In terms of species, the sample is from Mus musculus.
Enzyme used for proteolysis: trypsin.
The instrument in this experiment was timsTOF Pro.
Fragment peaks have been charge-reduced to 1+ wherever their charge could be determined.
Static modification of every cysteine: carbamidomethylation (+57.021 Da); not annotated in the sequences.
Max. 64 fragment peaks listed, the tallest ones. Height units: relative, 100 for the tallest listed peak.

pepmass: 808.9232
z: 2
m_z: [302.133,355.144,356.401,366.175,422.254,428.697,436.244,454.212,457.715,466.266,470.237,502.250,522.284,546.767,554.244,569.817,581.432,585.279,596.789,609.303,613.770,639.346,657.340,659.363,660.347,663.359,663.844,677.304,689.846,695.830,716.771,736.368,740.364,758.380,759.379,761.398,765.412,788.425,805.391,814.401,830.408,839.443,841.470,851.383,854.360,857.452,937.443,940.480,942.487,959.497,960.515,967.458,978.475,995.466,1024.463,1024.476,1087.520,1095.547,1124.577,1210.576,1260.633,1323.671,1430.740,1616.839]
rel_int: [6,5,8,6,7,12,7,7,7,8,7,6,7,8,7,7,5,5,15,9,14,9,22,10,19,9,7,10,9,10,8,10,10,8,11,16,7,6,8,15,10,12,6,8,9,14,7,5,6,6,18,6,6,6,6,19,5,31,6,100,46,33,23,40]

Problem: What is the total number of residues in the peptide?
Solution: Residue count: 14.

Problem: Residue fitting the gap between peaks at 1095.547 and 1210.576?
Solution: Taking the difference yields 115.029, in agreement with aspartate (D), residue mass 115.027.

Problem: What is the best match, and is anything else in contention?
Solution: SVGIHYTVTHDLFK (99%)

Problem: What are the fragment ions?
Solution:
ion	m/z
b11	1210.58
y10	1260.63
precursor	1616.84
b12	1323.67
b10	1095.55
y12	1430.74
b6	657.34
y8	960.52
b11-H2O 2+	596.79
b8	857.45
b8-H2O	839.44
b7-H2O	740.36
y5	659.36
b7	758.38
y4	522.28
y13 2+	765.41
y7-H2O	841.47
HDL internal	366.18
y8-H2O	942.49
b9-H2O	940.48

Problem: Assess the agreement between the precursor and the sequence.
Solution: The calculated value is m/z 808.9252, and the resulting error is -2.5 ppm.

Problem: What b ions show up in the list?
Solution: b6, b7, b8, b10, b11 and b12.

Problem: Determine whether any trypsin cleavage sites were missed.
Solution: None.